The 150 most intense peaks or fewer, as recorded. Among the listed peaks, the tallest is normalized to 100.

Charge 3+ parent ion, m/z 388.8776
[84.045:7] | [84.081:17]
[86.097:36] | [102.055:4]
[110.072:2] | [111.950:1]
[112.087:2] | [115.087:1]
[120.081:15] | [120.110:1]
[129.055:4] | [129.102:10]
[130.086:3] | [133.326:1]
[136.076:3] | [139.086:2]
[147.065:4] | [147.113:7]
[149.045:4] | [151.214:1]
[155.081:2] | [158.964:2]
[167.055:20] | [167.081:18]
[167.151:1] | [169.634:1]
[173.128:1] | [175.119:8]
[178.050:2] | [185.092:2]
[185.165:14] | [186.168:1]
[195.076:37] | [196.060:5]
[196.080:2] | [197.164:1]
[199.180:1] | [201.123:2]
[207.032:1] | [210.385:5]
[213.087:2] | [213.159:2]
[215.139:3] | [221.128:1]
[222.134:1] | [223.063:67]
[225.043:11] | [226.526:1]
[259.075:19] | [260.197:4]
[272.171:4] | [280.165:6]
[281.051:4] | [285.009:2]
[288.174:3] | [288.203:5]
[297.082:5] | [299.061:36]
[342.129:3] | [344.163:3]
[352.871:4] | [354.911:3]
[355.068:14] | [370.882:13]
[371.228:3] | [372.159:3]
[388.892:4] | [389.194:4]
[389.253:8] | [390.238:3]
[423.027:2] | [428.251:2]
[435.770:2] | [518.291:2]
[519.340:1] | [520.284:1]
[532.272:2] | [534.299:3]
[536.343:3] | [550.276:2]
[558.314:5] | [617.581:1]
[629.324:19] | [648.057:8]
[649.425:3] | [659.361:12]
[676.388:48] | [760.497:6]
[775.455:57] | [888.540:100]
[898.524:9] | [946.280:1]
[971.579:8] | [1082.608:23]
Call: EM(ox)LVTFRPR - very strong
PTMs: oxidation on M2
Chemical formula: C51H85N15O14S
Monoisotopic mass: 1163.6121 Da
Bonds covered: 7 of 8
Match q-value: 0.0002
Ions assigned: E-H2O immonium = 84.05, L/I immonium = 86.10, a1 = 102.06, R-NH3 immonium = 112.09, F immonium = 120.08, y1 = 175.12, b2-CH4SO = 213.09, b2-H2O = 259.08, y2 = 272.17, y4 2+ = 288.17, b3-H2O = 372.16, y7-H2O 2+ = 435.77, y8 2+ = 518.29, y4-NH3 = 558.31, y5-NH3 = 659.36, y5 = 676.39, y6 = 775.46, y7 = 888.54, y8-CH4SO = 971.58

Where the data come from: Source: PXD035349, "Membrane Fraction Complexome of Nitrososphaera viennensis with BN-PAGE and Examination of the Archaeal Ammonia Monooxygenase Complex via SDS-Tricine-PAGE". Source organism: Nitrososphaera viennensis EN76. Sample conditions: strain: EN76; material: membrane fraction; medium: freshwater medium with ammonium chloride and pyruvate; setting: continuous bioreactor culture; extract: n-dodecyl-beta-D-maltoside solubilised membrane proteins, gel bands. Proteolytic enzyme: trypsin. Instrument used: Q Exactive HF. Where isotope peaks gave a fragment's charge, it was converted to its singly charged m/z.